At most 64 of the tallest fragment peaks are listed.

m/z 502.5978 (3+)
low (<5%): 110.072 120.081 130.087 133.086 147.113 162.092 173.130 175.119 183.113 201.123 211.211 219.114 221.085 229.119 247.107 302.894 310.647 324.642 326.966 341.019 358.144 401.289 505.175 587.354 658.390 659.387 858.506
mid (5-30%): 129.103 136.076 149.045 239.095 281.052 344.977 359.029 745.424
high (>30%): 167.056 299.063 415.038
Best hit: (+26)-YGYTHLSAGELLR (confidence 0.35) or something else (confidence 0.65)
Annotation:
- immonium H, 110.072
- immonium Y, 136.076
- a1+, 162.092
- y1+, 175.119
- a2+, 219.114
- b2+, 247.107
- b5++, 324.642
- y3+, 401.289
- y5+, 587.354
- y6+, 658.390
- y7+, 745.424
- y8+, 858.506

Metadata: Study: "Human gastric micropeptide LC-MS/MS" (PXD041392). The sample was prepared from Homo sapiens. Proteins were cut into peptides with trypsin. Acquired on Orbitrap Fusion Lumos with HCD.